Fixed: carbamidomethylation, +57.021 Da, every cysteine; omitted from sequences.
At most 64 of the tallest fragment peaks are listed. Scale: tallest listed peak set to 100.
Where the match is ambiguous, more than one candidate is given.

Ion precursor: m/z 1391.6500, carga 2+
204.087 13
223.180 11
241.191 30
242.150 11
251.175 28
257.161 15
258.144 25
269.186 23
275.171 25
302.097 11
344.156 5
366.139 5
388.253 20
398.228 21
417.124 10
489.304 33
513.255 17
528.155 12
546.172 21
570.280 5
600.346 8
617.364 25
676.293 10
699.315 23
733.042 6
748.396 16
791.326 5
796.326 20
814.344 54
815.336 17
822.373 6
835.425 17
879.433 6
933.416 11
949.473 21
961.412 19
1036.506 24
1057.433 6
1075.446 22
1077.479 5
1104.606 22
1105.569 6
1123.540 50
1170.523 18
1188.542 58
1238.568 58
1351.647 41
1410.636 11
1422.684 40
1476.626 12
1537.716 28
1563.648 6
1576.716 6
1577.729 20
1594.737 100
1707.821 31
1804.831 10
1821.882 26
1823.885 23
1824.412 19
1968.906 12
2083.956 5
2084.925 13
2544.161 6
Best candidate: [Acetyl]-LLEDGEDFNLGDALDSSNSMQTIQK - very high, 99%
Calculated mass: 2781.2651 Da
Mass error: +7.3 ppm
Bond coverage: 22 of 24
From protein: Keratin, type I cytoskeletal 18 (KRT18, P05783)
Position in protein: 383-407
Organism: Homo sapiens
Neutral mass: 2781.285 Da
Stretches of unproven order: L1-L2, Q24-K25
Peak assignments: 275.171: y2, 388.253: y3, 489.304: y4, 617.364: y5, 748.396: y6, 835.425: y7, 949.473: y8, 1036.506: y9, 1123.540: y10, 1238.568: y11, 1351.647: y12, 1422.684: y13, 1537.716: y14, 1594.737: y15, 1707.821: y16, 1821.882: y17, 1968.906: y18, 2083.956: y19, 269.186: b2, 398.228: b3, 513.255: b4, 570.280: b5, 699.315: b6, 814.344: b7, 961.412: b8, 1075.446: b9, 1188.542: b10, 257.161: y2-H2O, 258.144: y2-NH3, 1576.716: y15-H2O, 1804.831: y17-NH3, 251.175: b2-H2O, 796.326: b7-H2O, 1057.433: b9-H2O, 1170.523: b10-H2O, 241.191: a2, 933.416: a8, 242.150: IQ internal, 302.097: EDG internal, 417.124: DGED internal

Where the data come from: Sample source (organism): Homo sapiens. Conditions of this sample: strain: OVISE; material: cultured cells; genotype: ARID1A mutant with tet-inducible wild-type ARID1A; treatment: doxycycline (ARID1A induction); dose: 1 µg/ml; time: 96 h; medium: RPMI 1640 with 10% fetal calf serum. Digestion was done with trypsin. Acquired with HCD fragmentation.